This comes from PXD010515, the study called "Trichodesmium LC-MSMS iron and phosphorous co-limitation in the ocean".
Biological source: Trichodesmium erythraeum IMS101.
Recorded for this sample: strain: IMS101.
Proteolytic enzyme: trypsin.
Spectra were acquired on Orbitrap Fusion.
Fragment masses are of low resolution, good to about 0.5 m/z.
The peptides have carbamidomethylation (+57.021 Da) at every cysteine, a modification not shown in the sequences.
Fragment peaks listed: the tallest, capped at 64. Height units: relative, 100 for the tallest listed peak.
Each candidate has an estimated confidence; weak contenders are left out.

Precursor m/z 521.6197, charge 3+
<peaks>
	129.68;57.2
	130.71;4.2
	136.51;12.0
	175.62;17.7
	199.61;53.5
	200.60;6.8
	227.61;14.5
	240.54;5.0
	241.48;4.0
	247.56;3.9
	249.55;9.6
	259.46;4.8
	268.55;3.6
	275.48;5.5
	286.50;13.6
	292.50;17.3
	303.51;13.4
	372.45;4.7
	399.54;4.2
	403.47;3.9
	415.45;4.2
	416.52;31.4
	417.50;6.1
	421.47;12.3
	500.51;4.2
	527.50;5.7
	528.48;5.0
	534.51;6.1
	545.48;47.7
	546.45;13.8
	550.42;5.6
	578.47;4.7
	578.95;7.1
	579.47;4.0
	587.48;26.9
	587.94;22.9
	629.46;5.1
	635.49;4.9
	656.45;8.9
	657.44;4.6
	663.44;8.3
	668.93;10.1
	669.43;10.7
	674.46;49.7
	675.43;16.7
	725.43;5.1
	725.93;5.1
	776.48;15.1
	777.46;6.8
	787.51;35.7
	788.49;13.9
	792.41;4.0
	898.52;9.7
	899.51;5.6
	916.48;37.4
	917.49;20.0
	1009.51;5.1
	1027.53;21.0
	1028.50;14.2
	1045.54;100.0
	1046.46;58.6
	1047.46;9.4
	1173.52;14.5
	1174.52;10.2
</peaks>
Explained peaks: 303.51 is y2, 372.45 is b3-H2O, 416.52 is y3, 417.50 is y3 13C, 500.51 is b4-H2O, 527.50 is y4-H2O, 545.48 is y4, 546.45 is y4 13C, 578.47 is y9-H2O++, 587.48 is y9++, 629.46 is b5-H2O, 656.45 is y5-H2O, 668.93 is y10++, 674.46 is y5, 675.43 is y5 13C, 725.43 is y11++, 776.48 is b6, 777.46 is b6 13C, 787.51 is y6, 788.49 is y6 13C, 898.52 is y7-H2O, 899.51 is y7-H2O 13C, 916.48 is y7, 917.49 is y7 13C, 1045.54 is y8, 1046.46 is y8 13C, 1173.52 is y9, 1174.52 is y9 13C
Best candidate: ILYKEELEELQR (99%)
PTMs: none
Formula: C70H115N17O23
Calculated monoisotopic mass: 1561.8352 Da
Precursor error: +1.3 ppm
Matched intensity: 60%
Cleavages seen: 10 of 11
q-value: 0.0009
Organism: Trichodesmium erythraeum
Precursor neutral mass: 1561.837 Da